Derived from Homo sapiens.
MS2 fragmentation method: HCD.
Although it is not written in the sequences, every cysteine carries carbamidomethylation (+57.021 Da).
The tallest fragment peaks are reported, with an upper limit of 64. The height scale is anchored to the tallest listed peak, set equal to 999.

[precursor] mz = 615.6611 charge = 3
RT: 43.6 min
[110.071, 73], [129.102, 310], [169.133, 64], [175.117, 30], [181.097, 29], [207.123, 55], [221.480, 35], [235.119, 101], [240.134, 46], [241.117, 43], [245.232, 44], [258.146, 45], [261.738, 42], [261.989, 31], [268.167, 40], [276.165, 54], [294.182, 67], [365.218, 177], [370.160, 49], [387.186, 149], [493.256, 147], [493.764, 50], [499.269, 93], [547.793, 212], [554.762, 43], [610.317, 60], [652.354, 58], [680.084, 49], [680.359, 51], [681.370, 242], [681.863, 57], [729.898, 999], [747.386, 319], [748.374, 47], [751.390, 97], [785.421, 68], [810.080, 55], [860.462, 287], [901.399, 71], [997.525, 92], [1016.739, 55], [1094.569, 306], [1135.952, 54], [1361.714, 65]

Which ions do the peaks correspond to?
imm H: 110.071
y1: 175.117
internal PH-CO: 207.123
internal PH: 235.119
b2-H2O: 240.134
b2-NH3: 241.117
b2: 258.146
internal PVA: 268.167
internal PPV: 294.182
internal PPVA: 365.218
b3-NH3: 370.160
b3: 387.186
b9++: 493.256
y8++: 499.269
y9++: 547.793
b6: 680.359
y12++: 681.370
y13++: 729.898
y6: 747.386
b7: 751.390
y14-H2O++: 785.421
y7: 860.462
y8: 997.525
y9: 1094.569
y12: 1361.714

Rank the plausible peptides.
- KEEPPVAPHLMEQLAR - 99%

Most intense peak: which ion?
m/z 729.898 = y13++; the last 13 residues (PPVAPHLMEQLAR), charge 2+.